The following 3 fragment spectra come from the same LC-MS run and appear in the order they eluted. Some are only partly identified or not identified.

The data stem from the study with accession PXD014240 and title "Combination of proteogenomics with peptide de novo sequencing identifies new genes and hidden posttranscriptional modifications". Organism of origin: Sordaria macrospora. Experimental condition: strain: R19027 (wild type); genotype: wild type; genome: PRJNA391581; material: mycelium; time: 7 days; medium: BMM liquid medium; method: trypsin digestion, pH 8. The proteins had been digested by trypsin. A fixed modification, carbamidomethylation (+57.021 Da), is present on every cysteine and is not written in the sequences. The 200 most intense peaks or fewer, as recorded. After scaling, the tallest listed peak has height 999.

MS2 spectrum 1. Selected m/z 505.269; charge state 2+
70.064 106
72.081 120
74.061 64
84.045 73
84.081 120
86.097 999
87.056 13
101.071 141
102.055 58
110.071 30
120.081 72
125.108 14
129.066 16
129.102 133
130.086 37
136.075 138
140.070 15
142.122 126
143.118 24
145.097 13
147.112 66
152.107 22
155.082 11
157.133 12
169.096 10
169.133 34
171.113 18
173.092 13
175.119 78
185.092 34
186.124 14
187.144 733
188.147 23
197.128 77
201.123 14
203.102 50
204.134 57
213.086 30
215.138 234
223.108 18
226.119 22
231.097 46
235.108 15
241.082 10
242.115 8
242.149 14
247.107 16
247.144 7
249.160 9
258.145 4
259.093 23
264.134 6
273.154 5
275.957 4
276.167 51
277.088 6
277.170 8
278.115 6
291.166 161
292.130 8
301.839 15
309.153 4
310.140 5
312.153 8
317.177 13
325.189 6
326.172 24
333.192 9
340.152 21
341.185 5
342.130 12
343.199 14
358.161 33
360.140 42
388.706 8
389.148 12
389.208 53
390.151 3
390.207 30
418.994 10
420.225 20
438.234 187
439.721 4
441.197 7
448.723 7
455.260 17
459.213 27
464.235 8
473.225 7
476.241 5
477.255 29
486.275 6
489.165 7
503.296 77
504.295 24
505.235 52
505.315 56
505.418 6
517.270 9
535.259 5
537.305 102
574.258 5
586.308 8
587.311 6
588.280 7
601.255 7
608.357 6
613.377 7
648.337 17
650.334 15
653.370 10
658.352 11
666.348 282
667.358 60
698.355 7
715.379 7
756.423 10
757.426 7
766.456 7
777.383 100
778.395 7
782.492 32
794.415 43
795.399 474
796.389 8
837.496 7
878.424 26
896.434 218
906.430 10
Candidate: ITEEVFSGK (90%)
Peaks accounted for: 72.08 imm. V, 74.06 imm. T, 84.05 imm. E-18, 84.08 imm. K-17, 86.10 imm. L/I, 102.06 imm. E, 120.08 imm. F, 129.10 y1-18, 130.09 y1-17, 147.11 y1, 186.12 y2-18, 187.14 a2, 188.15 a2 M+1, 197.13 b2-18, 203.10 internal TE-28, 204.13 y2, 213.09 internal TE-18, 215.14 b2, 231.10 internal TE, 235.11 internal FS, 241.08 internal EE-18, 247.14 internal VF, 259.09 internal EE, 273.15 y3-18, 291.17 y3, 292.13 internal FSG, 326.17 b3-18, 340.15 internal EEV-18, 342.13 internal TEE-18, 358.16 internal EEV, 360.14 internal TEE, 420.23 y4-18, 438.23 y4, 448.72 y8(2+), 473.23 b4, 537.31 y5, 648.34 y6-18, 666.35 y6, 777.38 y7-18, 878.42 y8-18, 896.43 y8

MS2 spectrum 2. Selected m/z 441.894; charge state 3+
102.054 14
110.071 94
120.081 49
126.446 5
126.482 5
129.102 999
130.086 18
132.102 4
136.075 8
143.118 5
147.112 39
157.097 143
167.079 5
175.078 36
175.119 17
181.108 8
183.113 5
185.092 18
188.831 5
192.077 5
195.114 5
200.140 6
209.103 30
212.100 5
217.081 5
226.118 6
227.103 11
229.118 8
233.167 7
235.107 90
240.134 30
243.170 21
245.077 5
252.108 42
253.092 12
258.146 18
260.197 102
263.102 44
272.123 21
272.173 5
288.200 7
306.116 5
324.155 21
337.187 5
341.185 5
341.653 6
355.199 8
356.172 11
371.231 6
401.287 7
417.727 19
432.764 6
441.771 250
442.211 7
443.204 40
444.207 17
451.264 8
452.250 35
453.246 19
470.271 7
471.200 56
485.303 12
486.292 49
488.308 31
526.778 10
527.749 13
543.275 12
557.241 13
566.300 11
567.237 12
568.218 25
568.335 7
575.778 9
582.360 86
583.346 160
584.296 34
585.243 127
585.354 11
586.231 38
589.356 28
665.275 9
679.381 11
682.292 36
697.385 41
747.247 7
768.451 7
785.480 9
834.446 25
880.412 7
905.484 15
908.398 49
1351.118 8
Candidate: GVDFAHNPPQ[Deamidated]KL (60%); or GVDFAHN[Deamidated]PPQKL (35%)
These differ only in where the modification sits.
Peaks accounted for, assuming the first: 110.07 imm. H, 120.08 imm. F, 129.10 a2, 132.10 y1, 157.10 b2, 181.11 internal AH-28, 195.11 internal PP, 209.10 internal AH, 227.10 internal PQ[Deamidated], 235.11 internal DF-28, 243.17 y2-17, 252.11 internal HN, 258.15 internal Q[Deamidated]K, 260.20 y2, 263.10 internal DF, 272.12 b3, 324.16 internal PPQ[Deamidated], 355.20 internal PQ[Deamidated]K, 356.17 internal FAH, 371.23 y3-18, 417.73 y7(2+), 452.25 internal PPQ[Deamidated]K, 453.25 y8(2+), 471.20 internal DFAH, 486.29 y4, 526.78 y9(2+), 575.78 y10-17(2+), 583.35 y5, 584.30 y10(2+), 697.39 y6, 834.45 y7, 905.48 y8

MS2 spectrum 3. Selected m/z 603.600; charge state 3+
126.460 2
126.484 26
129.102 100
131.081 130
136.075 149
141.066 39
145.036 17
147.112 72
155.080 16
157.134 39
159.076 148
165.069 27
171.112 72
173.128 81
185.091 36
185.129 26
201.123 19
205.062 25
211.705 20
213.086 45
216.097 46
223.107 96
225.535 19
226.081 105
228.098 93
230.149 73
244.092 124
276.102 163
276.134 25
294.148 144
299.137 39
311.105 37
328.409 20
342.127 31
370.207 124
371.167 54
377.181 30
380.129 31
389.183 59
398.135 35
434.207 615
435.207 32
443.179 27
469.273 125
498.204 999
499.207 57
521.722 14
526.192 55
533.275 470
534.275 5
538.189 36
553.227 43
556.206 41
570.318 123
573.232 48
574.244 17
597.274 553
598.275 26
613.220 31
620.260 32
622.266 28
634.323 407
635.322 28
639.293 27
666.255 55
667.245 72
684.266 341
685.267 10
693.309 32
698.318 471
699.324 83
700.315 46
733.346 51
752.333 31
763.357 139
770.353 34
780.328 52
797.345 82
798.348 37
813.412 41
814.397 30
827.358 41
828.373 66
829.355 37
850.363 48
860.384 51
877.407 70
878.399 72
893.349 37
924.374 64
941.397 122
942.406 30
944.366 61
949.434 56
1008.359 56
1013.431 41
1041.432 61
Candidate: ASSYM[Oxidation]QLANETVGM[Dioxidation]MK (45%); or ASSYM[Oxidation]QLANETVGMM[Dioxidation]K (40%)
These differ only in where the modification sits.
Peaks accounted for, assuming the first: 129.10 y1-18, 131.08 a2, 136.08 imm. Y, 141.07 b2-18, 147.11 y1, 157.13 internal LA-28, 159.08 b2, 173.13 internal TV-28, 185.13 internal LA, 201.12 internal TV, 216.10 internal NE-28, 226.08 internal NE-18, 228.10 b3-18, 244.09 internal NE, 276.10 internal M[Oxidation]Q, 299.14 y5(2+), 311.11 internal YM[Oxidation], 380.13 internal SYM[Oxidation]-18, 389.18 internal M[Oxidation]QL, 398.14 internal SYM[Oxidation], 498.20 y4, 499.21 y4 M+1, 526.19 internal SYM[Oxidation]Q, 538.19 b5-18, 556.21 b5, 597.27 y5, 598.28 y5 M+1, 666.26 b6-18, 667.25 b6-17, 684.27 b6, 685.27 b6 M+1, 698.32 y6, 699.32 y6 M+1, 733.35 b7-64, 780.33 b7-17, 797.35 b7, 798.35 b7 M+1, 827.36 y7, 850.36 b8-18, 924.37 y8-17, 941.40 y8, 942.41 y8 M+1